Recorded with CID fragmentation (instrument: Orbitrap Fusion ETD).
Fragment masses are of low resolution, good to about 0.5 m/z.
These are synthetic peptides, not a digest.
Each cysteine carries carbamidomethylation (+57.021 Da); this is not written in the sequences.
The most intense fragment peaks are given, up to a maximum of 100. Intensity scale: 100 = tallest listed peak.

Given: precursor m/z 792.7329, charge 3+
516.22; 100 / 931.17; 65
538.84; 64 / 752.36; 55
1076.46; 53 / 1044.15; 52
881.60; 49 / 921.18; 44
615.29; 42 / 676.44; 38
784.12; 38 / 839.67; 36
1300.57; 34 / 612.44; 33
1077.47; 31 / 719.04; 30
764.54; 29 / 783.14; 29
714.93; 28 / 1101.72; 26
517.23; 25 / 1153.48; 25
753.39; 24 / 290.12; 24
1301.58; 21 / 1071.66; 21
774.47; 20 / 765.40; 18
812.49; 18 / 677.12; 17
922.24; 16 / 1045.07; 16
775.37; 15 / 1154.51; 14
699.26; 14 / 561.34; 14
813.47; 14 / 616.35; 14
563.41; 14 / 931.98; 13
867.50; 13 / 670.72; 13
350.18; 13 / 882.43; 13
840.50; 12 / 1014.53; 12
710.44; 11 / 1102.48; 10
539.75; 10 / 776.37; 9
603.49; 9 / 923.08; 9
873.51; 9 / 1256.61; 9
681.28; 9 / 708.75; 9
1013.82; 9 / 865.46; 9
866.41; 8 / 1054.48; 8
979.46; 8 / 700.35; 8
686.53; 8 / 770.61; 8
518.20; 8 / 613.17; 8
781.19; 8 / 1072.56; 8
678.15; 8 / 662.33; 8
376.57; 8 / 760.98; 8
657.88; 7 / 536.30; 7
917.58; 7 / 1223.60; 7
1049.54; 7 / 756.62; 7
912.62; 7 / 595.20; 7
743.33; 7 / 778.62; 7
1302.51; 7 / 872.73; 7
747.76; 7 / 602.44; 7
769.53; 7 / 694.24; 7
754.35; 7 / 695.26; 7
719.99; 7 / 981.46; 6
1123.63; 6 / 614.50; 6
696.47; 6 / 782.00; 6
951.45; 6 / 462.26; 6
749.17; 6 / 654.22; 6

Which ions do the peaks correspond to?
516.22 y4, 931.17 b15(2+), 538.84 y9(2+), 752.36 y6, 1076.46 y9, 1044.15 b17(2+), 881.60 b14(2+), 921.18 y15(2+), 615.29 y5, 676.44 y16(3+), 839.67 y14(2+), 1300.57 b10, 612.44 y10(2+), 1077.47 y9 isotope, 719.04 y12(2+), 783.14 y13(2+), 714.93 y17(3+), 1101.72 b18(2+), 517.23 y4 isotope, 1153.48 b9, 753.39 y6 isotope, 290.12 y2, 1301.58 b10 isotope, 1071.66 y17(2+), 1154.51 b9 isotope, 699.26 b5, 616.35 y5 isotope, 350.18 b3, 681.28 b5-18, 865.46 y7, 1054.48 b8, 979.46 y8, 700.35 b5 isotope, 536.30 b4, 1223.60 y10

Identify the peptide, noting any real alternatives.
SFDWYLKNVFPNLHVPEDR
Est. probability: 99%